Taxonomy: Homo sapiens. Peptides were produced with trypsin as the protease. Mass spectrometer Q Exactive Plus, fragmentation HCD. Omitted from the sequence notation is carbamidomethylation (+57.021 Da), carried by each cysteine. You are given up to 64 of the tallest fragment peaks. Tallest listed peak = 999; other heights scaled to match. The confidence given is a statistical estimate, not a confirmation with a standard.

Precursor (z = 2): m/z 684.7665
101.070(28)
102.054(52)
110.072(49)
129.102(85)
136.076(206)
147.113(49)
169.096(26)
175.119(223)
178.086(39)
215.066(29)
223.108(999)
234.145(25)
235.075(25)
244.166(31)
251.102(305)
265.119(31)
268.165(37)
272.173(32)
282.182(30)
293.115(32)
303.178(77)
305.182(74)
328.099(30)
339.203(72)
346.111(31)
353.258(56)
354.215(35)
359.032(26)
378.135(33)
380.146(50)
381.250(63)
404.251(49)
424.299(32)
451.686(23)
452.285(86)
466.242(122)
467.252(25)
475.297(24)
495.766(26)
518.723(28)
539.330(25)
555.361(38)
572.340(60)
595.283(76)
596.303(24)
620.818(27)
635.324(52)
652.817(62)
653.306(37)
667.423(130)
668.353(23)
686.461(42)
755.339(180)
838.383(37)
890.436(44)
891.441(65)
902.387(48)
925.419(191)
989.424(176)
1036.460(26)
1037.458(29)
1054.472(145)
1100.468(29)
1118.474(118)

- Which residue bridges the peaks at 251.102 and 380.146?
  Taking the difference yields 129.044, in agreement with glutamate (E), residue mass 129.043.

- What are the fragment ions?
  - immonium Q, 101.07
- immonium E, 102.05
- immonium Y, 136.08
- y1, 175.12
- a2, 223.11
- int(SM[Oxidation]), 235.08
- b2, 251.10
- int(YE-CO), 265.12
- int(YE), 293.12
- y2, 303.18
- b3, 380.15
- y3, 466.24
- y4, 595.28

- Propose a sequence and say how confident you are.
  SYESM[Oxidation]CEYQR
How sure: 99%

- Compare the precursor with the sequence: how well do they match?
  Against the calculated m/z of 684.7634, the error is +4.6 ppm.

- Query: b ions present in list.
  b2 and b3.